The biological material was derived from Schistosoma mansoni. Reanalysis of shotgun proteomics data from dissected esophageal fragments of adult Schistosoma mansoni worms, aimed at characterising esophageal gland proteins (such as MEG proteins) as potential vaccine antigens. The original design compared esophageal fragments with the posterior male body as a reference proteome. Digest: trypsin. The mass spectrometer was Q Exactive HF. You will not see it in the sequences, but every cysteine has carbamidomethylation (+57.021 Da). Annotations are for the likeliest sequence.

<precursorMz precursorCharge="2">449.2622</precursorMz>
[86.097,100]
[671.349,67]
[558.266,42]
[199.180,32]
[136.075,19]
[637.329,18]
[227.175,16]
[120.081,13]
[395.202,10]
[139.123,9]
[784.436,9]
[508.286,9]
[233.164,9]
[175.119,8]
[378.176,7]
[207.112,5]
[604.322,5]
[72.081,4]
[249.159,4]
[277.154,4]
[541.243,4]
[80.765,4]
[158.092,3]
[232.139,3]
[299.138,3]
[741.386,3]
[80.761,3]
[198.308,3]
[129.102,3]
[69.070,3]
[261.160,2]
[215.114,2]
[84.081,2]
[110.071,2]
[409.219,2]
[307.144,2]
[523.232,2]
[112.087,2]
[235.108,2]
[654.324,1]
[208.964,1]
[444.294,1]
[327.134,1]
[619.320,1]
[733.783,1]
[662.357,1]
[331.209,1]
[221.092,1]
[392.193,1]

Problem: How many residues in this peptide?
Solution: Its length is 7 residues.

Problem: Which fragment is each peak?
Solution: y1 +R (175.12) | y2 +G (232.14) | y3 +Y (395.20) | y4 +Y (558.27) | y5 +I (671.35) | y6 +L (784.44) | b2 +IL (227.18) | y1-NH3 (158.09) | y2-NH3 (215.11) | y3-NH3 (378.18) | y4-NH3 (541.24) | y5-NH3 (654.32) | a2 (199.18) | internal IY-CO (249.16) | internal IY (277.15) | internal YY-CO (299.14) | internal YY (327.13) | L/I immonium (86.10) | R-NH3 immonium (112.09) | Y immonium (136.08)

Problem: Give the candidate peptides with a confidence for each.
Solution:
- ILIYYGR | confident
Apparently also in the isolation window: YGPTWHCIVGR [z=3] - b2 (221.09) | y3 (331.21) | y4 (444.29) | y5 (604.32) | y6 (741.39)